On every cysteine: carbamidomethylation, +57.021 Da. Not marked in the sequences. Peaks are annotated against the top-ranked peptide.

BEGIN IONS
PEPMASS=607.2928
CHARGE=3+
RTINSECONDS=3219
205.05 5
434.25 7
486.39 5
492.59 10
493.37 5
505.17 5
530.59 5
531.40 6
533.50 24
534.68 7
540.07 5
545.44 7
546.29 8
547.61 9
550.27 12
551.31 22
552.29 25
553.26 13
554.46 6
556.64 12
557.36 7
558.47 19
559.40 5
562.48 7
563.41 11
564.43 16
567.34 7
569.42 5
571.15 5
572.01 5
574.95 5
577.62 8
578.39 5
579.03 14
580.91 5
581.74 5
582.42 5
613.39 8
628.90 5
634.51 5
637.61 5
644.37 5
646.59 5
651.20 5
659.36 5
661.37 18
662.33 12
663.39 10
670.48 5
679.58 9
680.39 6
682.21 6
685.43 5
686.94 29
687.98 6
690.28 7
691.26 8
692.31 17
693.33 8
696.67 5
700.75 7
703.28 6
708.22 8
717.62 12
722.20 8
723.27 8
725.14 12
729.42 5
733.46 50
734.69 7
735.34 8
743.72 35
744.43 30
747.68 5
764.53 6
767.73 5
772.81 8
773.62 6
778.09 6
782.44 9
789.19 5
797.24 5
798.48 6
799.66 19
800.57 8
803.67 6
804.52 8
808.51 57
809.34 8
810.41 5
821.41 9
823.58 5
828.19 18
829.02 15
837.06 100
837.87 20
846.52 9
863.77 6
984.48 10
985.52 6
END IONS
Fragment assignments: y3 +MRK 434.25, y4 +E 563.41, y5 +E 692.31, y6 +E 821.41, y7 +Y 984.48, y7++ 492.59, y9++ +IK 613.39, y10++ +F 686.94, y11++ +N 743.72, y12++ +E 808.51, y13++ +G 837.06, y13+++ 558.47, b2 +FG 205.05, b6 708.22, y5 isotope 693.33, y7 isotope 985.52
Sequence: FGENFIKYEEEMRK - 99%
Modified residues: none; Elemental formula: C82H122N20O25S; Calculated mass: 1818.8611 Da; Precursor error: -2.5 ppm; Intensity explained: 31%; Backbone bonds with an ion: 11 of 13

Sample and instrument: Organisms in this study: Mus musculus and Rattus norvegicus. Brain or neuron membrane fractions solubilized in CL-91, affinity-purified, run briefly on SDS-PAGE, lanes cut in two sections, in-gel trypsin digest; nanoLC C18, acetic acid/acetonitrile gradient, Orbitrap Elite (CID top10) or Q Exactive HF-X (HCD top25), positive mode. The sample: material: brain membrane fraction; genotype: NRX3 knockout; treatment: affinity purification with anti-NRX3; method: Orbitrap Elite, CID top10. Proteolysis was carried out with trypsin. Precursor fragmentation: CID. The fragment scans are low resolution (about ±0.5 m/z).